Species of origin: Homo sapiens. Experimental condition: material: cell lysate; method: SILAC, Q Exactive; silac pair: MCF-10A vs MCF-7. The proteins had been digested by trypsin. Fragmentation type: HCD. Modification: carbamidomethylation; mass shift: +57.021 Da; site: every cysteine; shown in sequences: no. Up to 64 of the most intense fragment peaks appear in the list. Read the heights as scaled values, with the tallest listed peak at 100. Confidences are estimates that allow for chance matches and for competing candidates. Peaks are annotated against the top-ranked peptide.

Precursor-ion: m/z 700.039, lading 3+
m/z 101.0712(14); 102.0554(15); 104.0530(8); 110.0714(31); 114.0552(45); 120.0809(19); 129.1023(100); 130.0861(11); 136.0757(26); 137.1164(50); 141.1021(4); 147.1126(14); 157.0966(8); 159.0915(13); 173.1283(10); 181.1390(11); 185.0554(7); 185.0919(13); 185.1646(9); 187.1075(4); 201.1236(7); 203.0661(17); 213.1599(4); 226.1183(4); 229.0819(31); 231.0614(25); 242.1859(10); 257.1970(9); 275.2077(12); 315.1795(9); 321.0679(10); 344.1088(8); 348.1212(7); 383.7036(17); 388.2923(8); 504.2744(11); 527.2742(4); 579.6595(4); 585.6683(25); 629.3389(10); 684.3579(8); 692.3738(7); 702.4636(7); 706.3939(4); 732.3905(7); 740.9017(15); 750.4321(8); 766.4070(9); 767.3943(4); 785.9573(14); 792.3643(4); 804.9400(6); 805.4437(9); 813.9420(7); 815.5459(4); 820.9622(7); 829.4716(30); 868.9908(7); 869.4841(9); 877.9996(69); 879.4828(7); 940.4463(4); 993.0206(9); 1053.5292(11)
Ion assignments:
ion	m/z
y1 +K	147.11
y2 +K	275.21
y3 +I	388.29
y5 +WK	702.46
y6 +I	815.55
y12²⁺	750.43
y13²⁺ +A	785.96
y14²⁺ +S	829.47
y15²⁺ +P	878.00
y15³⁺	585.67
y17²⁺ +DD	993.02
b1 +[Acetyl]-A	114.06
b2 +D	229.08
b3 +D	344.11
y1-H2O	129.10
y1-NH3	130.09
y2-H2O	257.20
y14-NH3²⁺	820.96
y15-H2O²⁺	868.99
y15-NH3²⁺	869.48
imm(E)	102.06
imm(W)	159.09
Ranked matches:
1) [Acetyl]-ADDPSAADRNVEIWKIKK, secure, 99%
Modifications: acetylation on the N-terminus | Elemental formula: C92H148N26O30 | Monoisotopic mass: 2097.0855 Da | Protein's organism: Homo sapiens | Residues whose order the peaks leave open: A7-E12, W14-K15